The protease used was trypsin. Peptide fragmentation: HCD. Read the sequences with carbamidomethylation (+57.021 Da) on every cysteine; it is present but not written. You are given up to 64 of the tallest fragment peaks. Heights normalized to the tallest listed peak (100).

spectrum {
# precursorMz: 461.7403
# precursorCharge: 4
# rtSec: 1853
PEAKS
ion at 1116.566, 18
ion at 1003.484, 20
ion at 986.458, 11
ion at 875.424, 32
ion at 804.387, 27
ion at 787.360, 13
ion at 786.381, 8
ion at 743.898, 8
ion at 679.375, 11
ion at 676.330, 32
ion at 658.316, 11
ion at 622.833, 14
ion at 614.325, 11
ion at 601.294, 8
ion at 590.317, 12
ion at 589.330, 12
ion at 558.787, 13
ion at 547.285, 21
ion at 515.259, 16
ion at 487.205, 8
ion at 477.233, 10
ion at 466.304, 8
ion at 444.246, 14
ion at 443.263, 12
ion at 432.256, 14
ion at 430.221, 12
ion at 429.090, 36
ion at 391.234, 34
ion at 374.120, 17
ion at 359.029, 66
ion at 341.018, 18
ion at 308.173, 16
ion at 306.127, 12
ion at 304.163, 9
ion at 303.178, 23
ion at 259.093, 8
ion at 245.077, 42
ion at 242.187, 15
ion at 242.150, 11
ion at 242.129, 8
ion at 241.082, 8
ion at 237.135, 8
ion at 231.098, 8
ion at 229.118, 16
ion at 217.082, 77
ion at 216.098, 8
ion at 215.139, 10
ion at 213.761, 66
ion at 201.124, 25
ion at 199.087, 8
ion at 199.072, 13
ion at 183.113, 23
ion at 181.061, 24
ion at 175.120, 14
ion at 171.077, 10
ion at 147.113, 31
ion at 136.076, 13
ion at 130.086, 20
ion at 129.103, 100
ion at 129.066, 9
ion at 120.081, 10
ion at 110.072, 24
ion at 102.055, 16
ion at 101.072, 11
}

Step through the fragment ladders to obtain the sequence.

At charge 4+, a precursor m/z of 461.7403 gives a neutral mass of 1842.932 Da.

The y-ion series, read from the C-terminus, with a start of 19.018 (water plus a proton):
y1 147.113: +128.095 = K
y3 432.256: +285.143 = possibly E + R, or V + W
y4 547.285: +115.029 = D
y5 676.330: +129.045 = E
y6 804.387: +128.057 = Q
y7 875.424: +71.037 = A
y8 1003.484: +128.060 = Q
y9 1116.566: +113.082 = L/I
Difference between MH+ and the last y ion: 727.37 = residues left unassigned

b series, N-terminal end first, starting from the mass of a proton (1.007):
b2 229.118: +228.111 = possibly D + L/I, or E + V, or M + P
b4 487.205: +258.087 = a gap consistent with E + E

Joining the ladders at b 487.205 and y 1116.566: 241.18 = possibly K + L/I

Putting the steps together: {228.111}{258.087}{241.18}LQAQED{285.143}K. This is not a full sequence. Leu and Ile weigh the same, so both are written L.

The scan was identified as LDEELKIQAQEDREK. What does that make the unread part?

LD accounts for the 228.111 gap (calc. 228.111).
EE accounts for the 258.087 gap (calc. 258.085).
LK accounts for the 241.18 gap (calc. 241.179).
RE accounts for the 285.143 gap (calc. 285.144).
Total: 1842.932 Da calculated, 1842.932 Da from the precursor.

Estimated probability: 0.99
Peak labels: imm(Q) at 101.072 | imm(E) at 102.055 | y1-H2O at 129.103 | y1-NH3 at 130.086 | y1 at 147.113 | a2 at 201.124 | b2 at 229.118 | internal-DEE at 374.120 | y3 at 432.256 | b4 at 487.205 | y4 at 547.285 | y9++ at 558.787 | y10-NH3++ at 614.325 | y10++ at 622.833 | y5-H2O at 658.316 | y5 at 676.330 | y11++ at 679.375 | y12++ at 743.898 | y6-H2O at 786.381 | y6-NH3 at 787.360 | y6 at 804.387 | y7 at 875.424 | y8-NH3 at 986.458 | y8 at 1003.484 | y9 at 1116.566